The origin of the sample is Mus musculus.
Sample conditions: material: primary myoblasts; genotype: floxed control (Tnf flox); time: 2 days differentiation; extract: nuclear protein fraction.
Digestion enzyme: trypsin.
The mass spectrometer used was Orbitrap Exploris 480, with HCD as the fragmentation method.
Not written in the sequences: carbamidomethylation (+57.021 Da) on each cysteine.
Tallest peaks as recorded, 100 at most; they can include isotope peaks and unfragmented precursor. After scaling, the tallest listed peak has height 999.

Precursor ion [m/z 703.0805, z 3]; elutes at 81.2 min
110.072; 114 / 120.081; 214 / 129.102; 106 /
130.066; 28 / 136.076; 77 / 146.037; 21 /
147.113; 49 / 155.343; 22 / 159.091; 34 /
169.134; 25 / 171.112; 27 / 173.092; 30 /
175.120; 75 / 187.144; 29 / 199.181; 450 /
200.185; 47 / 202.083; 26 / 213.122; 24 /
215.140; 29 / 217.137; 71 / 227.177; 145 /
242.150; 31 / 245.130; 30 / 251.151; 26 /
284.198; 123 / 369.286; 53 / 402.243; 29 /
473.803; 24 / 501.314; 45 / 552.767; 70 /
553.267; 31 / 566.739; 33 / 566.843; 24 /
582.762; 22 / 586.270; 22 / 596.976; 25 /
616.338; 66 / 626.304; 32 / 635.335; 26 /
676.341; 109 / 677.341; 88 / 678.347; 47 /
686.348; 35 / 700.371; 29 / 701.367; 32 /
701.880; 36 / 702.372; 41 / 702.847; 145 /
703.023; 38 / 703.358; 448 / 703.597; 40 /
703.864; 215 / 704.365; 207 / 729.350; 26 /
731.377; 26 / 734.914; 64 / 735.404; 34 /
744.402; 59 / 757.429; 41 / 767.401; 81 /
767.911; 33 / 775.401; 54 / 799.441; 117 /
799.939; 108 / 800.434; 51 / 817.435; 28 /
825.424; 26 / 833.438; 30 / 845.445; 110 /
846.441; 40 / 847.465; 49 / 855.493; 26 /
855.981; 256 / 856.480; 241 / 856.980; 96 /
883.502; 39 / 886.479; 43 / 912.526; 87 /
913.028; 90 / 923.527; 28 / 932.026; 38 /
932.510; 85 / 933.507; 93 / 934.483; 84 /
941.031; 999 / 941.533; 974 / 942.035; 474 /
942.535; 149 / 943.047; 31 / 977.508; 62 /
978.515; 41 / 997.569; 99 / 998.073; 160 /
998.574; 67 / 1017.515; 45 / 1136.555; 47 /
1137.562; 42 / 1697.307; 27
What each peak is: 175.120 (y1+), 402.243 (y3+), 501.314 (y4+), 616.338 (y5+), 744.402 (y6+), 845.445 (y7+), 734.914 (y13++), 799.441 (y14++), 855.981 (y15++), 912.526 (y16++), 941.031 (y17++), 997.569 (y18++), 227.177 (b2+), 284.198 (b3+), 847.465 (y15-NH3++), 932.026 (y17-H2O++), 932.510 (y17-NH3++), 566.843 (b11-NH3++), 199.181 (a2+), 171.112 (internal LG), 187.144 (internal LT-CO), 215.140 (internal LT), 200.185 (a2+ M+1), 799.939 (y14++ M+1), 800.434 (y14++ M+2), 846.441 (y7+ M+1), 856.480 (y15++ M+1), 856.980 (y15++ M+2), 913.028 (y16++ M+1), 941.533 (y17++ M+1), 942.035 (y17++ M+2), 942.535 (y17++ M+3), 998.073 (y18++ M+1), 998.574 (y18++ M+2)
Proposed sequence: LLGLLERPGLSLTQDVLNR
Match probability: 99%
Chemical formula: C93H163N27O28; Theoretical neutral mass: 2106.2161 Da; Precursor mass error: +1.7 ppm; Bond coverage: 12 of 18; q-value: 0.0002; Protein's organism: Mus musculus; Neutral mass: 2106.220 Da